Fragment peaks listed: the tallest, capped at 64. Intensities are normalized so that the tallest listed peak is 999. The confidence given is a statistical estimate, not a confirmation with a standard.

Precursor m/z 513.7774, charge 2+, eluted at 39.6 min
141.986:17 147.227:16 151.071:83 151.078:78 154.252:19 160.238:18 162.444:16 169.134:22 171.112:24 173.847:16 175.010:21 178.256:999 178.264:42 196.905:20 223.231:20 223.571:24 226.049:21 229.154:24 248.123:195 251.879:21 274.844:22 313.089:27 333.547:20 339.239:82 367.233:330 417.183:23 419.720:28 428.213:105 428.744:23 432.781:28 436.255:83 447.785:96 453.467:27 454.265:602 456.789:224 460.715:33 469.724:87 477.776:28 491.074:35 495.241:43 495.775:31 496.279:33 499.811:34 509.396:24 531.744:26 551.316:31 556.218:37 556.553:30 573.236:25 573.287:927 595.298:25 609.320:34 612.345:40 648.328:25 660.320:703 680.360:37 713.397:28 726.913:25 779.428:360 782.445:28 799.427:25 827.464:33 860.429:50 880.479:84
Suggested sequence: VAPVSPEVTQ (secure, 99%)
Modified residues: none; Calculated monoisotopic mass: 1025.5393 Da; Precursor error: +0.9 ppm; Source protein: Microtubule-associated protein 1B (MAP1B, P46821); Taxon: Homo sapiens
Labelled peaks:
* 171.112 = b2
* 248.123 = y2
* 339.239 = a4
* 367.233 = b4
* 436.255 = b5-H2O
* 454.265 = b5
* 551.316 = b6
* 573.287 = y5
* 609.320 = PVSPEV internal
* 660.320 = y6
* 680.360 = b7
* 779.428 = b8
* 880.479 = b9

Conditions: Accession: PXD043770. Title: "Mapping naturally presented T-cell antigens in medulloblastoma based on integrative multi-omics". The origin of the sample is Homo sapiens. Tissue lysed in CHAPS buffer; HLA-I (W6/32) and HLA-II (Tü39/L243) immunoaffinity purification, TFA elution, ultrafiltration; some ZipTip C18 desalted, others direct injection; label-free DDA on Orbitrap Fusion Lumos. Conditions of this sample: material: brain tumor tissue; clinical group: medulloblastoma; extract: HLA class I immunoprecipitation (W6/32). The peptides under study were measured in the absence of a protease digestion step. Tandem mass spectra were obtained on Orbitrap Fusion Lumos by means of CID fragmentation.